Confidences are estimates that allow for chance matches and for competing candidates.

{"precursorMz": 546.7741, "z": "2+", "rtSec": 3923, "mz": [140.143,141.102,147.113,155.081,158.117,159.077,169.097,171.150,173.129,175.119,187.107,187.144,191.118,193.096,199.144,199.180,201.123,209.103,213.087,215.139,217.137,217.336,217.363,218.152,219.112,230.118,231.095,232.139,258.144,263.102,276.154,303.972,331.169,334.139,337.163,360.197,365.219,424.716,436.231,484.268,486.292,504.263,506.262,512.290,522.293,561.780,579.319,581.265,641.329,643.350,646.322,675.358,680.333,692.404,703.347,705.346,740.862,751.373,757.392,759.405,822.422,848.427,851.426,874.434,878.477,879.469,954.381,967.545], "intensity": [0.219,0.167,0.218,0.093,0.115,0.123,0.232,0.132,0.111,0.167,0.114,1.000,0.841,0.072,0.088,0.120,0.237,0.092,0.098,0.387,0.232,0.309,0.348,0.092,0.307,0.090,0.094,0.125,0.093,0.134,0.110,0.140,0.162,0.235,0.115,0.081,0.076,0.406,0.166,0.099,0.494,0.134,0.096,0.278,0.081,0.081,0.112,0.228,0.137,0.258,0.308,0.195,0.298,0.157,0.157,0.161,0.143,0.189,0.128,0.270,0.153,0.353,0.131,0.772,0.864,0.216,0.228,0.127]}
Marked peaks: 191.118 a2, 874.434 y7, 486.292 y4, 646.322 y5, 219.112 b2, 759.405 y6, 334.139 b3, 147.113 y1, 276.154 y2, 258.144 y2-H2O
Suggested sequence: AFDIC(cam)PLEK
Estimated confidence: firm
PTMs: carbamidomethylation on C5; Precursor mass error: +1.4 ppm; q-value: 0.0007; Order not shown by the fragments: A1-F2, P6-L7
Probable co-eluting peptide: AHQVVEDGYEFFAK (3+, m/z 547.26): 209.103 b2, 218.152 y2, 337.163 b3, 365.219 y3, 436.231 b4, 512.290 y4, 641.329 y5

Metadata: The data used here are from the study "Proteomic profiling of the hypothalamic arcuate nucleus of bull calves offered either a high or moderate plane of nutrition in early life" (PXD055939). Sampled organism(s): Bos taurus. Sample conditions: material: hypothalamic arcuate nucleus. Protease for the digest: trypsin. Recorded with HCD fragmentation (instrument: Q Exactive HF).